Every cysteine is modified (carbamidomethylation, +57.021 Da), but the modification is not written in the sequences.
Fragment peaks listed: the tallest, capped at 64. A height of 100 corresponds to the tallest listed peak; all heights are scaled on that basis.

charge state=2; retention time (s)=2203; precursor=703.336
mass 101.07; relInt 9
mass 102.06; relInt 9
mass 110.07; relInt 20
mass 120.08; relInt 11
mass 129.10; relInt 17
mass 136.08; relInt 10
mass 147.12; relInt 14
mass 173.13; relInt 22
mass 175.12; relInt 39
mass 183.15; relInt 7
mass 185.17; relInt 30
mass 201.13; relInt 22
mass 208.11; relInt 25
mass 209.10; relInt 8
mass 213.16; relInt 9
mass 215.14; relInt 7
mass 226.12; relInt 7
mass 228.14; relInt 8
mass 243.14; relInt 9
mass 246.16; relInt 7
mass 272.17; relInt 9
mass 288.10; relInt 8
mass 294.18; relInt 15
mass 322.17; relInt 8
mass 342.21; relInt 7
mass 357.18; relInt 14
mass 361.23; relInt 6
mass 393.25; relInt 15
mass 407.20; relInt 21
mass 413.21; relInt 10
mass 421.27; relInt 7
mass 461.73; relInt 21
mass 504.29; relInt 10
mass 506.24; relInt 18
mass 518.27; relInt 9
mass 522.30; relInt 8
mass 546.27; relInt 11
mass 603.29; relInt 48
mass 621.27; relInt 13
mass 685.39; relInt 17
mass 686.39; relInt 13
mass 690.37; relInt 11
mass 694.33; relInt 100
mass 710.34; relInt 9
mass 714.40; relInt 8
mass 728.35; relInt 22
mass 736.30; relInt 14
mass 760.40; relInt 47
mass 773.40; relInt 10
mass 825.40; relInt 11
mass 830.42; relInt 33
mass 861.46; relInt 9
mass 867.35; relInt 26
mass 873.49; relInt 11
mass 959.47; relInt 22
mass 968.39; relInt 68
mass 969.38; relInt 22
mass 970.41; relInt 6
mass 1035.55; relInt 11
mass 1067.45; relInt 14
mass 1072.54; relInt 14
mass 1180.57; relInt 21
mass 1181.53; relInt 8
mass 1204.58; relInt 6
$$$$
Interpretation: QPLVTMDDAMER
Match confidence: 99%
Alternative assignments: n/a
Modifications: none | Molecular formula: C57H96N16O21S2 | Calculated mass: 1404.6377 Da | Backbone bonds with an ion: 8 of 11 | Protein's organism: Homo sapiens
Marked peaks: 175.12 -> y1, 506.24 -> y4, 621.27 -> y5, 736.30 -> y6, 867.35 -> y7, 968.39 -> y8, 1067.45 -> y9, 226.12 -> b2, 208.11 -> b2-H2O, 209.10 -> b2-NH3, 522.30 -> b5-NH3, 101.07 -> a1, 694.33 -> prec-H2O 2+, 102.06 -> imm. E

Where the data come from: Taxonomy: Homo sapiens. The sample: strain: HK-2; material: cells. Proteins were digested with trypsin. The mass spectrometer used was Q Exactive, with HCD as the fragmentation method.